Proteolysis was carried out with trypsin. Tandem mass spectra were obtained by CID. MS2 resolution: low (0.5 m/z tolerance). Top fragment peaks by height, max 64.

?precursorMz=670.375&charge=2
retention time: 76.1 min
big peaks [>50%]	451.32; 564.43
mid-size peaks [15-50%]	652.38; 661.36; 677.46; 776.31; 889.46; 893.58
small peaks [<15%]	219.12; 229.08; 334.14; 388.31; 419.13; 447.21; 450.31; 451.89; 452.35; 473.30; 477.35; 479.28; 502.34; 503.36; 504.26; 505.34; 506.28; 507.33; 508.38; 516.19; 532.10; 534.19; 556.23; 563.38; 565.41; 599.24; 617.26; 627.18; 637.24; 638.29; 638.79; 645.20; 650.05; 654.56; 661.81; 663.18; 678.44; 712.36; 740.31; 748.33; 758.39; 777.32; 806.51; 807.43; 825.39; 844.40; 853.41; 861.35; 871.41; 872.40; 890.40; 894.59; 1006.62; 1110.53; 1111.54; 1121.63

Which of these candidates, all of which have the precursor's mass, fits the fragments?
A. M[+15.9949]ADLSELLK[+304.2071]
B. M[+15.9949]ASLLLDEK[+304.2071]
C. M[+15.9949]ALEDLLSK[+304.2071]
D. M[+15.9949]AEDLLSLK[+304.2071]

A
Looking at matched b and y ions, we get 15 for A, 7 for B, 4 for C and 6 for D.

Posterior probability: 0.99
Annotated peaks: b2 = 219.12 | b3 = 334.14 | b4 = 447.21 | y1 = 451.32 | b5-18 = 516.19 | b5 = 534.19 | y2 = 564.43 | y2 isotope = 565.41 | b6-18 = 645.20 | parent-18^2 = 661.36 | b6 = 663.18 | y3 = 677.46 | y3 isotope = 678.44 | a7 = 748.33 | b7-18 = 758.39 | b7 = 776.31 | b7 isotope = 777.32 | y4 = 806.51 | y4 isotope = 807.43 | b8-18 = 871.41 | b8-18 isotope = 872.40 | b8 = 889.46 | b8 isotope = 890.40 | y5 = 893.58 | y5 isotope = 894.59 | y6 = 1006.62 | y7 = 1121.63